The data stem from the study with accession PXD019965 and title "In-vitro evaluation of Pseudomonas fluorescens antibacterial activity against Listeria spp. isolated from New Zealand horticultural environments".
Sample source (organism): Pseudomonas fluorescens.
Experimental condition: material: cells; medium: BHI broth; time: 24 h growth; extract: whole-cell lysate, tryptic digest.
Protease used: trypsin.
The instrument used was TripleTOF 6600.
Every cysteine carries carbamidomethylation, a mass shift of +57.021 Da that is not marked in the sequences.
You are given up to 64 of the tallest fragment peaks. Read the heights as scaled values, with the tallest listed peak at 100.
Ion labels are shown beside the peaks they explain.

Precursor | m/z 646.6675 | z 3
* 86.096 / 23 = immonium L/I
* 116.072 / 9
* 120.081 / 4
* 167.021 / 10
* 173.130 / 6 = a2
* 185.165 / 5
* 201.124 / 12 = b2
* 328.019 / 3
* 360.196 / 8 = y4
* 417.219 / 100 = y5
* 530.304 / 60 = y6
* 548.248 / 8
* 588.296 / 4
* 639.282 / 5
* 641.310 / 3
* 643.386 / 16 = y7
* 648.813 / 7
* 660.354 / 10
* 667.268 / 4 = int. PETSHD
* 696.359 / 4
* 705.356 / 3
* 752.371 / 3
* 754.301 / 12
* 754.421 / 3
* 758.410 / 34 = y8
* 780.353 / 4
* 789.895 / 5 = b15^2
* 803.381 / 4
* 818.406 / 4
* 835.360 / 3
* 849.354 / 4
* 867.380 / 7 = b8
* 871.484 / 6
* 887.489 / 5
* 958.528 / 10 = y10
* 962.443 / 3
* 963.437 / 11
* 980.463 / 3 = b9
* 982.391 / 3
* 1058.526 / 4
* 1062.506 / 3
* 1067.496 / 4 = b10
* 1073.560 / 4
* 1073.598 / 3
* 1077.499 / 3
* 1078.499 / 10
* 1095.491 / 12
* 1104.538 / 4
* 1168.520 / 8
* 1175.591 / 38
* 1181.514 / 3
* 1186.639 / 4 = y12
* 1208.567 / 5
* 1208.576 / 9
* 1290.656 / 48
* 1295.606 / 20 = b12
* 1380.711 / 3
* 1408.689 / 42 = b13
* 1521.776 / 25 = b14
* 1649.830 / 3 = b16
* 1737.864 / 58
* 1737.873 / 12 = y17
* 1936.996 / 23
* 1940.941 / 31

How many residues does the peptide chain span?
It has 19 residues.

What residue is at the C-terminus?
Arginine (R).

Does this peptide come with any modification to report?
No, none.

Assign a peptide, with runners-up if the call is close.
- LSPETSHDLSLDLIGAGGR: 0.99

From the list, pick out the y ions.
y4, y5, y6, y7, y8, y10, y12 and y17.